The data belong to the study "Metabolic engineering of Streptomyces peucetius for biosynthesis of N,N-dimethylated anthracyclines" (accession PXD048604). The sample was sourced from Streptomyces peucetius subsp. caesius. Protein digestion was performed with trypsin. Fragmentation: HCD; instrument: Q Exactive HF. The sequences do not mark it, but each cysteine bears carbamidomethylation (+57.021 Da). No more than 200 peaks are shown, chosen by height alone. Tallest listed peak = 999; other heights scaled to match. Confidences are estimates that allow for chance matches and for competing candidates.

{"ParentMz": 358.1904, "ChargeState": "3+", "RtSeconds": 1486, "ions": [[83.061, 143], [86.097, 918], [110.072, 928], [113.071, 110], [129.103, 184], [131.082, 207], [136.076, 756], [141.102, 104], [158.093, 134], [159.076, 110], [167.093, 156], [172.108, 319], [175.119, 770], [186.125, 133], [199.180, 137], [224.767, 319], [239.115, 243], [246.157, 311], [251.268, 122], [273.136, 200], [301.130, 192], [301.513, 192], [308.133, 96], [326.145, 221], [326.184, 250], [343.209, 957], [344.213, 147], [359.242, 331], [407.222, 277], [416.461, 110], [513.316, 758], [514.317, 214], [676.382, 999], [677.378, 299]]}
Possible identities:
1. ASTHYGLPAR (near certain)
Modifications: none; Molecular formula: C47H73N15O14; Calculated monoisotopic mass: 1071.5461 Da; Precursor error: +3.0 ppm; Share of listed intensity explained: 79%; Bond coverage: 7 of 9; Neutral mass: 1071.549 Da; Order not shown by the fragments: A1-S2, G6-L7
Identified fragments: 175.119 -> y1 | 246.157 -> y2 | 343.209 -> y3 | 172.108 -> y3²⁺ | 513.316 -> y5 | 676.382 -> y6 | 407.222 -> y7²⁺ | 159.076 -> b2 | 158.093 -> y1-NH3 | 326.184 -> y3-NH3 | 131.082 -> a2 | 239.115 -> int. TH | 273.136 -> int. HY-CO | 301.130 -> int. HY | 308.133 -> int. STH-H2O | 326.145 -> int. STH | 86.097 -> Imm-L/I | 110.072 -> Imm-H | 136.076 -> Imm-Y | 344.213 -> y3 iso1 | 514.317 -> y5 iso1